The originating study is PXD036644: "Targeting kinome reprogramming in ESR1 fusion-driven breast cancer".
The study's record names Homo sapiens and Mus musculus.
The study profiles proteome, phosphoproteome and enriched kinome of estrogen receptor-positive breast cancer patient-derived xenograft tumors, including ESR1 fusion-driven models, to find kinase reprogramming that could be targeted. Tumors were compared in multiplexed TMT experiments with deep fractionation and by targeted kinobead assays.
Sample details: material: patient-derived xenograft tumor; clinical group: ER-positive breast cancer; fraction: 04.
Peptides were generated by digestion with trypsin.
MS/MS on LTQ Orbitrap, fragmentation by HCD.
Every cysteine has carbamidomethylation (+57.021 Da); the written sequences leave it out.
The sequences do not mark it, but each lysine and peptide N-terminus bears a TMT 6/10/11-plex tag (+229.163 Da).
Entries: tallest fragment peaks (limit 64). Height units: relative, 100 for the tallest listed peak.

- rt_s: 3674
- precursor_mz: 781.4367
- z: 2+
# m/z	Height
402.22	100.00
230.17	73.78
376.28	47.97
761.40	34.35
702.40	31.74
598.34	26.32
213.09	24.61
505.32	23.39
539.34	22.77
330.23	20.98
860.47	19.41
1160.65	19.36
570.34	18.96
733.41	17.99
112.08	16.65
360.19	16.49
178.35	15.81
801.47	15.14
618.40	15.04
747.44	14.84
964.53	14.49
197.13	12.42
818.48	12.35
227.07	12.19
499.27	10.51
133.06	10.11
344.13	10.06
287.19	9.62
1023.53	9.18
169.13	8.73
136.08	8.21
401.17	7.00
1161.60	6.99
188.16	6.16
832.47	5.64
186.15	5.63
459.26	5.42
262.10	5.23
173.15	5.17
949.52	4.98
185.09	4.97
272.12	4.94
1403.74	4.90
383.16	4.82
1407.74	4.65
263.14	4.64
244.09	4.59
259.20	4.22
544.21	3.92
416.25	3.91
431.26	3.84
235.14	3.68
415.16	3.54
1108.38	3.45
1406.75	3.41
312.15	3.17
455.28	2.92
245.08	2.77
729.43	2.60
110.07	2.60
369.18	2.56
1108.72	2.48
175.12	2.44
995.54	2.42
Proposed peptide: GDPVYVYYK (firm, 99%)
Modifications: only the fixed ones; Calculated mass: 1560.8594 Da; Explained intensity: 69%; Bond coverage: 8 of 8; Observed mass: 1560.859 Da
Ion assignments: 402.22 (b_2); 230.17 (cleaved tag); 376.28 (y_1); 761.40 (b_5); 702.40 (y_3); 598.34 (b_4); 213.09 (internal DP); 539.34 (y_2); 860.47 (b_6); 1160.65 (y_7); 570.34 (a_4); 733.41 (a_5); 360.19 (internal PVY); 801.47 (y_4); 964.53 (y_5); 197.13 (internal PV); 499.27 (b_3); 287.19 (b_1); 1023.53 (b_7); 169.13 (internal PV-CO); 136.08 (Y immonium); 832.47 (a_6); 459.26 (internal PVYV); 185.09 (internal DP-CO); 263.14 (internal VY); 259.20 (a_1); 235.14 (internal VY-CO); 312.15 (internal DPV); 995.54 (a_7)